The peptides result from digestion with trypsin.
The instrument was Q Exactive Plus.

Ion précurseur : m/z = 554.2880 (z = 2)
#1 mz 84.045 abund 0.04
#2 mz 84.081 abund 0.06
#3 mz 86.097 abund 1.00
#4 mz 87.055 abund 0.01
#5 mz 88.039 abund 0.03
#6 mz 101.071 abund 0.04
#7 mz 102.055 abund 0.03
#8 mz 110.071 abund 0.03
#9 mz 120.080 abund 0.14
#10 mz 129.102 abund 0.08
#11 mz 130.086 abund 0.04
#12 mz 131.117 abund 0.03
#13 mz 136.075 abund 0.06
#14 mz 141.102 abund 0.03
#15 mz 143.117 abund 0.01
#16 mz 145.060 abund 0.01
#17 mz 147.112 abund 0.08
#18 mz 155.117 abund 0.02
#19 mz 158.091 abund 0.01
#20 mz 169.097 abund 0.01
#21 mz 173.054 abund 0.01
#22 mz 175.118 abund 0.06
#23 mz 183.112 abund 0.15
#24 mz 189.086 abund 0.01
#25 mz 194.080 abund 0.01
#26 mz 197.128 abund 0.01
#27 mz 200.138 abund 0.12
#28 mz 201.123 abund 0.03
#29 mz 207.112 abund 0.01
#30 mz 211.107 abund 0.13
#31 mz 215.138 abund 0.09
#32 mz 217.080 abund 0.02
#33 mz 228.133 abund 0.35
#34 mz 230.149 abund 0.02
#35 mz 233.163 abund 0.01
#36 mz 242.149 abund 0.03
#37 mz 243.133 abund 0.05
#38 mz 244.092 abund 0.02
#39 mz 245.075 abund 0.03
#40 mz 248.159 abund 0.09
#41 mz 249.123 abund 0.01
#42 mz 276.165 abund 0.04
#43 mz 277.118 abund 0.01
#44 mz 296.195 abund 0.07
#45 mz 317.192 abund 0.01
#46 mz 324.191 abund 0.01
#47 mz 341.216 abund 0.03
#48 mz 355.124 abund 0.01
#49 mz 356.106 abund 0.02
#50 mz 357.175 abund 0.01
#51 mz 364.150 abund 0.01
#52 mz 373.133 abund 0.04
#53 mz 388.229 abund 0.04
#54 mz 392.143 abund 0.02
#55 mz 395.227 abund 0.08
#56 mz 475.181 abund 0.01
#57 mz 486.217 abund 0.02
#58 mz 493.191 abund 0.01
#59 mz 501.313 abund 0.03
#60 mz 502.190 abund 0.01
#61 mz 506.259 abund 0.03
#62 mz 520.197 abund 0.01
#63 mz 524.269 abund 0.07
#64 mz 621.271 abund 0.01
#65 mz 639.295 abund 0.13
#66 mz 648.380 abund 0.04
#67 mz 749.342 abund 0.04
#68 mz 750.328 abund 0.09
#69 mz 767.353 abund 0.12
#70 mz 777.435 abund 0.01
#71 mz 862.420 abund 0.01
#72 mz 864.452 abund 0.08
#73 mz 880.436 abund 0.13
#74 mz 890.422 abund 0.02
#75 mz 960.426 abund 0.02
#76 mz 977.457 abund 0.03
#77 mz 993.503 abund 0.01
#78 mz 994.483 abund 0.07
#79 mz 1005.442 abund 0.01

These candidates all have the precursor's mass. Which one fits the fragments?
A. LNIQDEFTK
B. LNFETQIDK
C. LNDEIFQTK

LNIQDEFTK, listed as A.

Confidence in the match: 99%
Labelled peaks: imm(L/I) 86.097, b2 228.133, imm(F) 120.080, y5 639.295, y7 880.436, b2-17 211.107, y6 767.353, a2 200.138, y2 248.159, y6-17 750.328, y3 395.227, y1 147.112, y1-18 129.102, y4 524.269, y8 994.483, imm(K-17) 84.081, y1-17 130.086, y6-18 749.342, int(QDE) 373.133, imm(Q) 101.071, imm(E-18) 84.045, b3 341.216, imm(E) 102.055, imm(D) 88.039, int(IQ) 242.149, int(DE) 245.075, y4-18 506.259, y8-17 977.457, y2-18 230.149, int(DE-28) 217.080, int(QD) 244.092, int(DEF) 392.143, int(IQDE) 486.217, int(IQD) 357.175, int(DEFT) 493.191, int(FT) 249.123, imm(N) 87.055, int(QDEF) 520.197, int(EF) 277.118, b3-17 324.191, y7-18 862.420, int(QDE-18) 355.124